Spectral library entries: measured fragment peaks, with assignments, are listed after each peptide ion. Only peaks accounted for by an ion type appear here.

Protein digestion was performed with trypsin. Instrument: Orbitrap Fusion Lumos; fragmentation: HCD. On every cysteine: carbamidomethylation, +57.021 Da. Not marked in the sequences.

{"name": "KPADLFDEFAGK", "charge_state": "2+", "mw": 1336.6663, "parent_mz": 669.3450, "peakList": [
  {"mz": 120.081, "intensity": 91, "label": "F immonium"},
  {"mz": 129.103, "intensity": 100, "label": "y1-H2O"},
  {"mz": 130.087, "intensity": 15, "label": "y1-NH3"},
  {"mz": 141.103, "intensity": 12, "label": "PA-CO internal"},
  {"mz": 147.113, "intensity": 32, "label": "y1"},
  {"mz": 169.098, "intensity": 15, "label": "PA internal"},
  {"mz": 186.124, "intensity": 18, "label": "y2-H2O"},
  {"mz": 204.135, "intensity": 53, "label": "y2"},
  {"mz": 226.155, "intensity": 17, "label": "b2"},
  {"mz": 249.125, "intensity": 13, "label": "EF-CO internal"},
  {"mz": 275.171, "intensity": 31, "label": "y3"},
  {"mz": 277.117, "intensity": 13, "label": "EF internal"},
  {"mz": 279.183, "intensity": 11, "label": "b3-H2O"},
  {"mz": 284.124, "intensity": 25, "label": "PAD internal"},
  {"mz": 397.212, "intensity": 10, "label": "PADL internal"},
  {"mz": 422.241, "intensity": 21, "label": "y4"},
  {"mz": 551.283, "intensity": 18, "label": "y5"},
  {"mz": 605.295, "intensity": 46, "label": "y11 2+"},
  {"mz": 654.368, "intensity": 12, "label": "b6-H2O"},
  {"mz": 660.336, "intensity": 43, "label": "precursor-H2O 2+"},
  {"mz": 660.833, "intensity": 47, "label": "precursor-NH3 2+"},
  {"mz": 666.308, "intensity": 18, "label": "y6"},
  {"mz": 787.405, "intensity": 15, "label": "b7"},
  {"mz": 813.378, "intensity": 26, "label": "y7"},
  {"mz": 916.441, "intensity": 24, "label": "b8"},
  {"mz": 926.459, "intensity": 26, "label": "y8"},
  {"mz": 1041.487, "intensity": 35, "label": "y9"},
  {"mz": 1063.512, "intensity": 21, "label": "b9"},
  {"mz": 1112.527, "intensity": 53, "label": "y10"},
  {"mz": 1134.552, "intensity": 18, "label": "b10"},
  {"mz": 1191.575, "intensity": 12, "label": "b11"},
  {"mz": 1209.581, "intensity": 82, "label": "y11"}
]}
Assignment confidence: 99%

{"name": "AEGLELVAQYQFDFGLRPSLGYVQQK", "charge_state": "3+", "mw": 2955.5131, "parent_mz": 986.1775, "peakList": [
  {"mz": 120.081, "intensity": 20, "label": "F immonium"},
  {"mz": 129.102, "intensity": 13, "label": "y1-H2O"},
  {"mz": 136.076, "intensity": 20, "label": "Y immonium"},
  {"mz": 147.113, "intensity": 15, "label": "y1"},
  {"mz": 201.087, "intensity": 28, "label": "b2"},
  {"mz": 258.108, "intensity": 47, "label": "b3"},
  {"mz": 258.144, "intensity": 15, "label": "y2-NH3"},
  {"mz": 275.171, "intensity": 15, "label": "y2"},
  {"mz": 300.156, "intensity": 21, "label": "EGL internal"},
  {"mz": 343.197, "intensity": 43, "label": "a4"},
  {"mz": 371.187, "intensity": 25, "label": "b4"},
  {"mz": 385.217, "intensity": 16, "label": "y3-H2O"},
  {"mz": 386.204, "intensity": 28, "label": "y3-NH3"},
  {"mz": 413.241, "intensity": 15, "label": "GLEL internal"},
  {"mz": 420.186, "intensity": 15, "label": "QYQ internal"},
  {"mz": 491.228, "intensity": 14, "label": "AQYQ internal"},
  {"mz": 500.238, "intensity": 13, "label": "b5"},
  {"mz": 502.302, "intensity": 21, "label": "y4"},
  {"mz": 746.915, "intensity": 22, "label": "y13 2+"},
  {"mz": 877.965, "intensity": 20, "label": "y15 2+"},
  {"mz": 933.475, "intensity": 17, "label": "y16-NH3 2+"},
  {"mz": 942.000, "intensity": 14, "label": "y16 2+"},
  {"mz": 1023.532, "intensity": 51, "label": "y17 2+"},
  {"mz": 1087.551, "intensity": 35, "label": "y18 2+"},
  {"mz": 1123.089, "intensity": 100, "label": "y19 2+"},
  {"mz": 1172.601, "intensity": 49, "label": "y20 2+"},
  {"mz": 1229.139, "intensity": 40, "label": "y21 2+"},
  {"mz": 1285.133, "intensity": 18, "label": "y22-NH3 2+"},
  {"mz": 1293.675, "intensity": 25, "label": "y22 2+"},
  {"mz": 1294.171, "intensity": 43, "label": "y22 2+ isotope"},
  {"mz": 1492.819, "intensity": 21, "label": "y13"}
]}
Assignment confidence: 99%

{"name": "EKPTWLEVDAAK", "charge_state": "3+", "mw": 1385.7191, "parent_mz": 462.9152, "peakList": [
  {"mz": 129.103, "intensity": 44, "label": "y1-H2O"},
  {"mz": 130.087, "intensity": 13, "label": "y1-NH3"},
  {"mz": 147.113, "intensity": 27, "label": "y1"},
  {"mz": 159.092, "intensity": 50, "label": "W immonium"},
  {"mz": 171.113, "intensity": 11, "label": "PT-CO internal"},
  {"mz": 181.097, "intensity": 7, "label": "PT-H2O internal"},
  {"mz": 199.108, "intensity": 12, "label": "PT internal"},
  {"mz": 201.124, "intensity": 9, "label": "y2-NH3"},
  {"mz": 215.139, "intensity": 10, "label": "LE-CO internal"},
  {"mz": 218.150, "intensity": 28, "label": "y2"},
  {"mz": 240.135, "intensity": 19, "label": "b2-H2O"},
  {"mz": 243.135, "intensity": 9, "label": "LE internal"},
  {"mz": 258.145, "intensity": 9, "label": "b2"},
  {"mz": 286.140, "intensity": 12, "label": "VDA internal"},
  {"mz": 289.188, "intensity": 35, "label": "y3"},
  {"mz": 312.661, "intensity": 6, "label": "b5-H2O 2+"},
  {"mz": 326.135, "intensity": 14, "label": "EVD-H2O internal"},
  {"mz": 344.146, "intensity": 7, "label": "EVD internal"},
  {"mz": 367.177, "intensity": 14, "label": "PTW-H2O internal"},
  {"mz": 385.188, "intensity": 17, "label": "PTW internal"},
  {"mz": 404.215, "intensity": 47, "label": "y4"},
  {"mz": 415.182, "intensity": 9, "label": "EVDA internal"},
  {"mz": 438.236, "intensity": 14, "label": "b4-H2O"},
  {"mz": 498.270, "intensity": 6, "label": "PTWL internal"},
  {"mz": 503.284, "intensity": 55, "label": "y5"},
  {"mz": 614.317, "intensity": 28, "label": "y6-H2O"},
  {"mz": 624.316, "intensity": 36, "label": "b5-H2O"},
  {"mz": 627.318, "intensity": 6, "label": "PTWLE internal"},
  {"mz": 632.327, "intensity": 100, "label": "y6"},
  {"mz": 642.325, "intensity": 23, "label": "b5"},
  {"mz": 737.400, "intensity": 9, "label": "b6-H2O"},
  {"mz": 745.412, "intensity": 28, "label": "y7"}
]}
Assignment confidence: 99%